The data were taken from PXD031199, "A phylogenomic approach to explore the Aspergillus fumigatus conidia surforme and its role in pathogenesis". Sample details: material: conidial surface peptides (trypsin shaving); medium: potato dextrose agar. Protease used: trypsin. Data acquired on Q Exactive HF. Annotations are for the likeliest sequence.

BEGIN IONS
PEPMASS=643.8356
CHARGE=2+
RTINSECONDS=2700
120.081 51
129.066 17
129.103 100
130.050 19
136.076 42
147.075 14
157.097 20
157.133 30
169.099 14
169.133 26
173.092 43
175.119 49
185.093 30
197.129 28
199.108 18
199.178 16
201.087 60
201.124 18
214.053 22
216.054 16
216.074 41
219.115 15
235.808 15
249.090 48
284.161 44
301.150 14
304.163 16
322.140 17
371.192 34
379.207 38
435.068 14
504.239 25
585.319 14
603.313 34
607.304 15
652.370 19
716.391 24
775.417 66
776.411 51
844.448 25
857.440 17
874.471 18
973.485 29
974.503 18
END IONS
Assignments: a2 at 173.092 | y1 at 175.119 | b2 at 201.087 | y2 at 304.163 | IEQ internal at 371.192 | y4 at 504.239 | y5 at 603.313 | y6 at 716.391 | y7 at 844.448 | y8 at 973.485
Matches:
#1 AEIEQIVAEER (confident)
Modifications: none
Elemental formula: C54H91N15O21
Matched intensity: 26%
Bonds covered: 8 of 10
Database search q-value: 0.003